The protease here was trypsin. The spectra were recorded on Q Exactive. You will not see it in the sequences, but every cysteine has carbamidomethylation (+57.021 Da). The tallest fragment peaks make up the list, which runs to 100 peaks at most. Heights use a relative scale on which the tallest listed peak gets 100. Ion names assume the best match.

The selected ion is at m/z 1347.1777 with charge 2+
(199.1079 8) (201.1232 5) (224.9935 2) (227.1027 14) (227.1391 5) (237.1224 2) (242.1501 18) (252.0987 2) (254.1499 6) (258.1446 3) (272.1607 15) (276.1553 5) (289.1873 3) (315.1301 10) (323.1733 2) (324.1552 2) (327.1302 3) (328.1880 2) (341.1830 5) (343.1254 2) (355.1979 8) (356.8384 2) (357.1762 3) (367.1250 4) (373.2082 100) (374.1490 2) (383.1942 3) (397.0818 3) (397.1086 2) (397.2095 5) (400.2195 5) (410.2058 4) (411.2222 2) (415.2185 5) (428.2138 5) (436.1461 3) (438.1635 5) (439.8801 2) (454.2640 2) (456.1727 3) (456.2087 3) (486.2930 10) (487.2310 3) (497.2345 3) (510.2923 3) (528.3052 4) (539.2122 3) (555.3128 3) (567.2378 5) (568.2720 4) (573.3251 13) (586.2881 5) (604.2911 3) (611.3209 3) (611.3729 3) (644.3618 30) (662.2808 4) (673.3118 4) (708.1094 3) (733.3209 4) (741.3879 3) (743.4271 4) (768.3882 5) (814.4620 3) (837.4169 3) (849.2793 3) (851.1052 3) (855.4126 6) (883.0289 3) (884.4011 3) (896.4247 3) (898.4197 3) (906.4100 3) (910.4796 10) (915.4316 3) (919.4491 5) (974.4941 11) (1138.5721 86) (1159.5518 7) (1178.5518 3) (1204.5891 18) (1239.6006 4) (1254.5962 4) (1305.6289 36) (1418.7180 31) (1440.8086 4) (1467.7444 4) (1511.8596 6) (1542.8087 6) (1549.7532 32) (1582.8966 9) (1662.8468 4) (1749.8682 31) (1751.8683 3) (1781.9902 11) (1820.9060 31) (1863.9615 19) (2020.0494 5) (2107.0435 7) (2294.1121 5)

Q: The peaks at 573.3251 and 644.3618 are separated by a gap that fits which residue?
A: The match is alanine (A): gap 71.0367, residue mass 71.0371.

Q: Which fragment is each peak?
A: {"y3": 373.21, "y22-H2O(2+)": 1138.57, "y12": 1305.63, "y14": 1549.75, "y17": 1820.91, "y13": 1418.72, "y16": 1749.87, "y6": 644.36, "y11": 1204.59, "int(LQ)": 242.15, "b3": 272.16, "int(PE)": 227.10, "y5": 573.33, "y9": 974.49, "y4": 486.29, "int(QN(deam)A)": 315.13, "y3-H2O": 355.20, "int(PE-CO)": 199.11, "b3-H2O": 254.15, "b9-H2O": 855.41, "y22": 2294.11, "b4": 400.22, "b6": 586.29, "y2": 276.16, "int(ALQN(deam))": 428.21, "int(SI)": 201.12, "y7": 743.43, "b6-H2O": 568.27, "y15": 1662.85, "b7": 673.31, "y2-H2O": 258.14, "b4-NH3": 383.19, "y8": 814.46, "y5-H2O": 555.31, "b5-H2O": 497.23, "int(LQN(deam))": 357.18}

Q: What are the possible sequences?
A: {"SALQN(deam)ASSIASLMLTTECAVASIPEK": "95%"}

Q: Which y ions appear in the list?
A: y2, y3, y4, y5, y6, y7, y8, y9, y11, y12, y13, y14, y15, y16, y17 and y22.

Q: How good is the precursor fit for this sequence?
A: The calculated m/z is 1347.1722, so the error is +4.1 ppm.

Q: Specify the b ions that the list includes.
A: b3, b4, b6 and b7.

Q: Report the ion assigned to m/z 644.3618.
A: m/z: 644.3618 | Ion: y6 | Description: the last 6 residues (ASIPEK), charge 1+